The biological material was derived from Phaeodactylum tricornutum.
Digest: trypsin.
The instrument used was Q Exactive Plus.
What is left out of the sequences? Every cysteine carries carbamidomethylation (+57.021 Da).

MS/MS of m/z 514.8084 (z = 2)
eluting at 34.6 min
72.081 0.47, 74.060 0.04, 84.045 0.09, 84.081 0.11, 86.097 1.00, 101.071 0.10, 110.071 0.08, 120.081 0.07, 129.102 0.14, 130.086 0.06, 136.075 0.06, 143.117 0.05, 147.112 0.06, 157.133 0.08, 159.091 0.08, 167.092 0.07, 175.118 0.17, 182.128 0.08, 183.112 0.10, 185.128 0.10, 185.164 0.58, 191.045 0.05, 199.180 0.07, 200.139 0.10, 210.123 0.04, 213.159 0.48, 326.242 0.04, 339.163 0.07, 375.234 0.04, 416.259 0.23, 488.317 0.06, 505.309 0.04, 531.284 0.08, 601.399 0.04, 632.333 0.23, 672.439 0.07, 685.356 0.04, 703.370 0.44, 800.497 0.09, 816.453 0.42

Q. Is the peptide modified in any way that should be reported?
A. No, none.

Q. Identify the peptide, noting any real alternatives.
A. VLIATDVAAR
Match confidence: 99%

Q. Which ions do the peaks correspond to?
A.
immonium L/I: 86.097
a2: 185.164
b2: 213.159
immonium V: 72.081
y7: 703.370
y8: 816.453
y4: 416.259
y6: 632.333
y1: 175.118
int. IA: 185.128
int. IA-CO: 157.133
y5: 531.284
b3: 326.242
immonium T: 74.060
y7-H2O: 685.356

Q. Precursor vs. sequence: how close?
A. Computed m/z 514.8086, giving -0.3 ppm error.

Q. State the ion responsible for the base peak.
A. The m/z 86.097 peak is immonium L/I, meaning the immonium ion of leucine or isoleucine.